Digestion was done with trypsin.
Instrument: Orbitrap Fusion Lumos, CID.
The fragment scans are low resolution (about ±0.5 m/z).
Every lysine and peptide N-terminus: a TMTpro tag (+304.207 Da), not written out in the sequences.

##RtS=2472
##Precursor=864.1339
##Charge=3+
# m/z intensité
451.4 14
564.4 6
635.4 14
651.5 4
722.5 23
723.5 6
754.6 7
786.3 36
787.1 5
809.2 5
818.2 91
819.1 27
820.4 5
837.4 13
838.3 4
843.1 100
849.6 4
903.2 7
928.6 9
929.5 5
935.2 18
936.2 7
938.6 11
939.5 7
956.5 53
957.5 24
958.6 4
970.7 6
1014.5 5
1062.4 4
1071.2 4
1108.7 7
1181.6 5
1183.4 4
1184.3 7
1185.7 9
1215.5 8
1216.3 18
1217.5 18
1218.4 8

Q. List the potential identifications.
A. ASATPSHPPTQQM[Oxidation]VDASIK, 0.99

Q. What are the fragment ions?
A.
- 818.2: y12^2
- 956.5: b7
- 957.5: b7 isotope
- 722.5: y4
- 935.2: b15^2
- 635.4: b4
- 451.4: y1
- 837.4: y5
- 938.6: b7-H2O
- 928.6: a7
- 939.5: b7-H2O isotope
- 754.6: b12^2
- 723.5: y4 isotope
- 564.4: y2
- 970.7: b16^2
- 820.4: y5-NH3
- 651.5: y3
- 838.3: y5 isotope